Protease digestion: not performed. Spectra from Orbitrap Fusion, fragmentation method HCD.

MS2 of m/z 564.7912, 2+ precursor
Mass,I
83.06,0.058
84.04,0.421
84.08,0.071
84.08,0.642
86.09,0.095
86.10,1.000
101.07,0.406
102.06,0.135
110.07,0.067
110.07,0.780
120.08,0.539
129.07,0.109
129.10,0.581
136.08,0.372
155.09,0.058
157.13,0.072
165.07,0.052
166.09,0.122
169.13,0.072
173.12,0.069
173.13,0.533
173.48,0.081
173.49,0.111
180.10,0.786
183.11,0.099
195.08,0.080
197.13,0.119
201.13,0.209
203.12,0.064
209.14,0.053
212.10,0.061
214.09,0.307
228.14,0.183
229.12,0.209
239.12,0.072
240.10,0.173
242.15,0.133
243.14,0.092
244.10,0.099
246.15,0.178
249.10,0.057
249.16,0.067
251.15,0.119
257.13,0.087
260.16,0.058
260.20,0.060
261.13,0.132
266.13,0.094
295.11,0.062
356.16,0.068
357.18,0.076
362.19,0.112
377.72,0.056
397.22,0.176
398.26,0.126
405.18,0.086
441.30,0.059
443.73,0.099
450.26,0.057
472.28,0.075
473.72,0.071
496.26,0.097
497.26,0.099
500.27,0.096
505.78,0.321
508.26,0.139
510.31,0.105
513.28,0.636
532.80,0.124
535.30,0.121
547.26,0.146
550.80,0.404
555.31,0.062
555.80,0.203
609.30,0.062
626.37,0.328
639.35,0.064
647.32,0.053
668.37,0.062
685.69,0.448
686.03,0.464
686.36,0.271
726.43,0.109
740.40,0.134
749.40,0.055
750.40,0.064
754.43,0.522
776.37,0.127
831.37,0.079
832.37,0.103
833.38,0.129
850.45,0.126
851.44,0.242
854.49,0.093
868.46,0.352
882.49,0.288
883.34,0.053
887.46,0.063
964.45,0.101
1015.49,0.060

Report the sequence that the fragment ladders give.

The precursor ion (m/z 564.7912, charge 2+) has a neutral mass of 1127.568 Da.

The y ladder begins at 19.018 (water plus a proton) and is read from the C-terminus:
y2 260.16: +241.14 = a gap that fits L/I + Q (order open)
y3 397.22: +137.06 = H
y4 510.31: +113.09 = L/I
y5 639.35: +129.04 = E
y6 740.40: +101.05 = T
y7 868.46: +128.06 = Q
y8 1015.49: +147.03 = M(+15.99)
Intact peptide (MH+) less the final y ion: 113.09 = L/I

From these steps alone: LM[Oxidation]QTELH[gap 241.14]. L = Leu or Ile.

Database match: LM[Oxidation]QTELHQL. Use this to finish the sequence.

241.14 Da is QL, whose residues add up to 241.143.
The peptide's calculated mass is 1127.564 Da.

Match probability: 99%
Annotated peaks:
84.04,E-H2O immonium
86.10,L/I immonium
101.07,Q immonium
102.06,E immonium
110.07,H immonium
197.13,b2-CH4SO
242.15,y2-H2O
243.14,y2-NH3
260.16,y2
261.13,b2
397.22,y3
508.26,y8^2
510.31,y4
532.80,parent-CH4SO^2
639.35,y5
668.37,b6-CH4SO
740.40,y6
850.45,y7-H2O
851.44,y7-NH3
868.46,y7
1015.49,y8